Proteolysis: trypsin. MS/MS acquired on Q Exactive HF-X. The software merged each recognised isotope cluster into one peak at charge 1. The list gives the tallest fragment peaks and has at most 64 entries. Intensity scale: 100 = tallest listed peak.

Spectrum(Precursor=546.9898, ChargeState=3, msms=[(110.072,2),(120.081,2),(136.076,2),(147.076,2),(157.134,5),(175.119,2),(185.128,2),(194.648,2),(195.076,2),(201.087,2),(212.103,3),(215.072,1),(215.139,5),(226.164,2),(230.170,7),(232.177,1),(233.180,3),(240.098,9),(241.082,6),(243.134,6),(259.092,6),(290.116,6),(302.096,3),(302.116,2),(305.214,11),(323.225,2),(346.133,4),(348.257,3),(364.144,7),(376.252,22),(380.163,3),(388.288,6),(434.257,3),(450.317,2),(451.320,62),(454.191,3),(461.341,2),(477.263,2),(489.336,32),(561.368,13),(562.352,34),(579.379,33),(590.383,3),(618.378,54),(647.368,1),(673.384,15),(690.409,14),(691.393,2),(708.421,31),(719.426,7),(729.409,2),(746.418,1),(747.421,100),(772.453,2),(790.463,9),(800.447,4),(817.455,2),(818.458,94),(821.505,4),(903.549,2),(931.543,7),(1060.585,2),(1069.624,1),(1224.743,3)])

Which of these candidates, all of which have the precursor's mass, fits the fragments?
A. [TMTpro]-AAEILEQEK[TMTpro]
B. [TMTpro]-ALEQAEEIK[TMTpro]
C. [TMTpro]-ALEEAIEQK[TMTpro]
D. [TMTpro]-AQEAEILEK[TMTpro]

[TMTpro]-ALEEAIEQK[TMTpro], candidate C. b and y ions matched: 5 for A, 5 for B, 12 for C and 3 for D.

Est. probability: 0.99
Peak identities:
internal-AI-CO: 157.134
internal-AI: 185.128
internal-EA: 201.087
internal-LE-CO: 215.139
y1 2+: 226.164
internal-EE-H2O: 241.082
internal-LE: 243.134
internal-EE: 259.092
tag ion: 305.214
a1: 348.257
b1: 376.252
y1: 451.320
a2: 461.341
b2: 489.336
y2-H2O: 561.368
y2-NH3: 562.352
y2: 579.379
a3: 590.383
b3: 618.378
y3-H2O: 690.409
y3-NH3: 691.393
y3: 708.421
a4: 719.426
b4-H2O: 729.409
b4: 747.421
a5: 790.463
b5-H2O: 800.447
b5: 818.458
y4: 821.505
a6: 903.549
b6: 931.543
b7: 1060.585